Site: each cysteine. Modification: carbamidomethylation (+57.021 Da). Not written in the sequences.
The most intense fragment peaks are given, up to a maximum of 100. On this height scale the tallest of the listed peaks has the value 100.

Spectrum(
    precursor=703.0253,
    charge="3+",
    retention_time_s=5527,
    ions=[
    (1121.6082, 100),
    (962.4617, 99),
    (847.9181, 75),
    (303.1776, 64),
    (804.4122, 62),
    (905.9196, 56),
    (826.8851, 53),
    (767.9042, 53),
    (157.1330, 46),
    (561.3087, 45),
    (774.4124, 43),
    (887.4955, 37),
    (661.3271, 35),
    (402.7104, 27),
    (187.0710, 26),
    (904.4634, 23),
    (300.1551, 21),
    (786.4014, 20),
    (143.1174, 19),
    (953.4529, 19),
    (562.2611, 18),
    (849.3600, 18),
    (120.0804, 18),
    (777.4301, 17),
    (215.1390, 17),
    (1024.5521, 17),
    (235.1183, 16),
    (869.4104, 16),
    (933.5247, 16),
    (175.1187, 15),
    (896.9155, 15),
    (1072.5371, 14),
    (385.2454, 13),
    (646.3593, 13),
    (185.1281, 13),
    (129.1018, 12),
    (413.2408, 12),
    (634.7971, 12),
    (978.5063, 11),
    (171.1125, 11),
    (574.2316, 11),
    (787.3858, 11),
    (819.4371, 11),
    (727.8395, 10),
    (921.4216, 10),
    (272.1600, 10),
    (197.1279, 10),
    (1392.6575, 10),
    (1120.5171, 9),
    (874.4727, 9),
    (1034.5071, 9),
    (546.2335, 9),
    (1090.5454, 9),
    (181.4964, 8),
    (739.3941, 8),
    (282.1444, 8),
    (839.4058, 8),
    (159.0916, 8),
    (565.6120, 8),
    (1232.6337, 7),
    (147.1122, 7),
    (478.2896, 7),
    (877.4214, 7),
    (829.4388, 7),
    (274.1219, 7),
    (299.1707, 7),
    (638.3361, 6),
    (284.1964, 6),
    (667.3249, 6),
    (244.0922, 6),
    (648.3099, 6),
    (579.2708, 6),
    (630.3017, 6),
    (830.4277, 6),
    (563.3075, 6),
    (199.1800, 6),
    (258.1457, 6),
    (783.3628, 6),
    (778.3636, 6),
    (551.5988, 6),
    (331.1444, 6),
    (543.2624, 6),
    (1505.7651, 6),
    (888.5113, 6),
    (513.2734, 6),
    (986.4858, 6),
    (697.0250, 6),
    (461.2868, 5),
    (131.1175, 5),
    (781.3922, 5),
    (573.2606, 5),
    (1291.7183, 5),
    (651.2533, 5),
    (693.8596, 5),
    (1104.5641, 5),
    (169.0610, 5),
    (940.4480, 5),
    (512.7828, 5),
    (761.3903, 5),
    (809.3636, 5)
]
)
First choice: Q[Deamidated]GLLCGADGLPHLIVSGDQR (99%)
Modified residues: deamidation on Q1
Precursor mass error: +0.6 ppm
Matched intensity: 46%
Backbone bonds with an ion: 14 of 19
Observed mass: 2106.054 Da
Residues whose order the peaks leave open: Q1-G2, A7-D8, G9-L10, S16-D18
Assignments:
  143.1174 internal GL-CO
  169.0610 b2-H2O
  171.1125 internal GL
  175.1187 y1
  187.0710 b2
  235.1183 internal PH
  244.0922 internal DQ
  272.1600 a3
  274.1219 internal LC
  282.1444 b3-H2O
  284.1964 internal GLL
  300.1551 b3
  303.1776 y2
  331.1444 internal LCG
  385.2454 a4
  413.2408 b4
  461.2868 internal LPHL
  512.7828 y9²⁺
  561.3087 y10²⁺
  562.2611 y5
  630.3017 b6
  646.3593 y12²⁺
  661.3271 y6
  667.3249 b13²⁺
  697.0250 p-H2O³⁺
  739.3941 y14²⁺
  767.9042 y15²⁺
  774.4124 y7
  839.4058 y16-NH3²⁺
  847.9181 y16²⁺
  887.4955 y8
  904.4634 y17²⁺
  1024.5521 y9
  1121.6082 y10
  1291.7183 y12

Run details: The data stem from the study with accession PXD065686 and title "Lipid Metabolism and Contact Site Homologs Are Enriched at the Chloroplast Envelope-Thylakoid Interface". The sample comes from Lathyrus oleraceus. Conditions of this sample: material: chloroplast membrane fraction; extract: sucrose gradient membrane fraction, in-gel tryptic digest. The peptides come from proteins digested with trypsin. Instrument | Orbitrap Eclipse.